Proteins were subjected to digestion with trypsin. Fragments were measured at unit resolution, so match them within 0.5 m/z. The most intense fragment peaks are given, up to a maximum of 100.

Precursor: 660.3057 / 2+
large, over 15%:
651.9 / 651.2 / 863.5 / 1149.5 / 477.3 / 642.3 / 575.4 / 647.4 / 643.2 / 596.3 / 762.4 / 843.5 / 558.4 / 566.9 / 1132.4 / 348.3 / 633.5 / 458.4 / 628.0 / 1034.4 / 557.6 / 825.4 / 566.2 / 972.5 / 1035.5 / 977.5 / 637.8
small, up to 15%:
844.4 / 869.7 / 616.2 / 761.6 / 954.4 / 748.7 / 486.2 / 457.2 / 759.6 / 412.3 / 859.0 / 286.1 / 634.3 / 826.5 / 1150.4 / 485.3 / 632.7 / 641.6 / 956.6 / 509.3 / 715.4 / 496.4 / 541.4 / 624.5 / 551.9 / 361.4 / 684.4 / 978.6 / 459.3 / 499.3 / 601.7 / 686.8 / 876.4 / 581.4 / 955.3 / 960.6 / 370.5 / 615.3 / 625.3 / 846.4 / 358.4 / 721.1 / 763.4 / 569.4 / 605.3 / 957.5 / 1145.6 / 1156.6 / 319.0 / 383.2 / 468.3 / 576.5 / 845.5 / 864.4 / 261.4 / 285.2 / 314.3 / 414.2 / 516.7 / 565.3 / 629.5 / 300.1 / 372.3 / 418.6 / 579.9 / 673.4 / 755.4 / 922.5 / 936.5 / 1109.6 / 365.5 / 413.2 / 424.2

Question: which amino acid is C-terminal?
K (lysine).

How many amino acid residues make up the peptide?
13 residues in total.

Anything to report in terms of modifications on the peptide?
The answer is no.

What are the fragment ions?
348.3 -> y3 +SNK, 477.3 -> y4 +E, 647.4 -> y6 +GI, 762.4 -> y7 +D, 863.5 -> y8 +T, 977.5 -> y9 +N, 1034.4 -> y10 +G, 1149.5 -> y11 +D, 575.4 -> y11²⁺, 286.1 -> b3 +AVD, 457.2 -> b5 +GN, 558.4 -> b6 +T, 673.4 -> b7 +D, 843.5 -> b9 +GI, 972.5 -> b10 +E, 846.4 -> y8-NH3, 825.4 -> b9-H2O, 954.4 -> b10-H2O, 1156.6 -> b12-NH3, 1145.6 -> a12, 651.2 -> precursor-H2O²⁺, 763.4 -> y7 iso1, 826.5 -> b9-H2O iso1, 844.4 -> b9 iso1, 864.4 -> y8 iso1, 955.3 -> b10-H2O iso1, 978.6 -> y9 iso1, 1150.4 -> y11 iso1

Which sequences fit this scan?
- AVDGNTDGIESNK (high, 99%)